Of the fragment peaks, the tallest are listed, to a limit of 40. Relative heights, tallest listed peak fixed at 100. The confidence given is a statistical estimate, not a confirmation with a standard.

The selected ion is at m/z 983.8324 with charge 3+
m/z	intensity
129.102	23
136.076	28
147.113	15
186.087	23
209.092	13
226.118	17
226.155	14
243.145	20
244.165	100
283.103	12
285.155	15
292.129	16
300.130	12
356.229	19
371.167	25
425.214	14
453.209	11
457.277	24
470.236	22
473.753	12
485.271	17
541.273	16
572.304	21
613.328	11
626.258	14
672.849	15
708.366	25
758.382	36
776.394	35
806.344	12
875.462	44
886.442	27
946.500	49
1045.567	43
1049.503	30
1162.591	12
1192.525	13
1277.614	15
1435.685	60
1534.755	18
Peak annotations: 147.113 y1 +K; 244.165 y2 +P; 457.277 y4 +NV; 572.304 y5 +D; 758.382 y6 +W; 886.442 y7 +Q; 1049.503 y8 +Y; 1162.591 y9 +L; 1277.614 y10 +D; 1435.685 y12 +GT; 1534.755 y13 +V; 243.145 b2 +NK; 356.229 b3 +I; 485.271 b4 +E; 613.328 b6 +AG; 776.394 b7 +Y; 875.462 b8 +V; 946.500 b9 +A; 473.753 b9++; 1045.567 b10 +V; 672.849 b13++ +GQN; 708.366 b14++ +A; 129.102 y1-H2O; 226.155 y2-H2O; 226.118 b2-NH3; 186.087 GQ internal; 285.155 VGQ internal; 292.129 YQ internal; 300.130 GQN internal; 371.167 GQNA internal; 136.076 imm Y
Best candidate: NKIEAGYVAVGQNAVGTDLYQWDNVPK
Certainty: high, 99%
Precursor error: +2.9 ppm; Intensity explained: 87%; From protein: Ferrienterobactin receptor (fepA, P05825); Position in protein: 556-582; Measured neutral mass: 2948.475 Da; Residues the ladder does not order: N1-K2, A5-G6, G11-N13, G16-T17, N24-V25

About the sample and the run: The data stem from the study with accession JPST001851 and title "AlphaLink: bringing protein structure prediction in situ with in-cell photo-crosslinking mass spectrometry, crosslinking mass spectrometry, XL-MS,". The biological source of the sample is Escherichia coli. Sample conditions: run type: fraction series; strain: K12; material: cells; treatment: photo-leucine labelling and in-cell UV crosslinking; dose: 0.75 mM photo-leucine; time: 22 h growth; medium: M9 minimal medium with 0.2% glucose; extract: membrane fraction, crosslinked peptides enriched by SCX and SEC; fraction: SCX20_SEC6. Digestion was done with trypsin. Instrument of acquisition: Orbitrap Fusion Lumos.